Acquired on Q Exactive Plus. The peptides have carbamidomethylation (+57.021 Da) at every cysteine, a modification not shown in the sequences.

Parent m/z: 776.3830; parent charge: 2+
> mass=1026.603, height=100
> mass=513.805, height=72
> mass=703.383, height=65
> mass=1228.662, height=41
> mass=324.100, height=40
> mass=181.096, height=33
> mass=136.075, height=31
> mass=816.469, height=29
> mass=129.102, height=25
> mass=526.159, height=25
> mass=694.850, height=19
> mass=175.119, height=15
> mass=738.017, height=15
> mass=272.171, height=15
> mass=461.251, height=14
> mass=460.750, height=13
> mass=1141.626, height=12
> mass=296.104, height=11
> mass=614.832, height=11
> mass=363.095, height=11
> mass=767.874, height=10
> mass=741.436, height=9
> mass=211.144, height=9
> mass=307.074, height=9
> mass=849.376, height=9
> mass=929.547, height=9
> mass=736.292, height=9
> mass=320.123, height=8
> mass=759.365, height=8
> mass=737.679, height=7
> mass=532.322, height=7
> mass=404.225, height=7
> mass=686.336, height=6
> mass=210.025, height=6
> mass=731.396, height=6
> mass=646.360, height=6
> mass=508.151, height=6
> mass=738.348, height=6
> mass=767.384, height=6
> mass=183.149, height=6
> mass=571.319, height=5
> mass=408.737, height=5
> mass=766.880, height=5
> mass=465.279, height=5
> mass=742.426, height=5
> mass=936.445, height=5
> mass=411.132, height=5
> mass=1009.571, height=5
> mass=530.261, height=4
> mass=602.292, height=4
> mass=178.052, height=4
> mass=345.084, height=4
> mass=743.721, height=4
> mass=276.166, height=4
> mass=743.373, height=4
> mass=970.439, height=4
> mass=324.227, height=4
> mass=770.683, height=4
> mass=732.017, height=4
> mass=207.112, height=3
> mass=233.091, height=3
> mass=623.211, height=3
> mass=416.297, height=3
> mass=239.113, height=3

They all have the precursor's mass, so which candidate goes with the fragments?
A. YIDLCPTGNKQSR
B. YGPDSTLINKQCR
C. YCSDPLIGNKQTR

Pick C, YCSDPLIGNKQTR. Totals of matched b and y ions: 2 for A, 2 for B and 23 for C.

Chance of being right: 0.99
Ion assignments: 136.075 Y immonium, 175.119 y1, 183.149 internal-PL-28, 211.144 internal-PL, 276.166 y2, 296.104 a2, 324.100 b2, 324.227 internal-PLI, 345.084 internal-CSD-18, 363.095 internal-CSD, 404.225 y3, 408.737 y7^2+, 411.132 b3, 465.279 y8^2+, 508.151 b4-18, 513.805 y9^2+, 526.159 b4, 532.322 y4, 571.319 y10^2+, 614.832 y11^2+, 623.211 b5, 646.360 y5, 694.850 y12^2+, 703.383 y6, 736.292 b6, 767.874 p-17^2+, 816.469 y7, 849.376 b7, 929.547 y8, 1009.571 y9-17, 1026.603 y9, 1141.626 y10, 1228.662 y11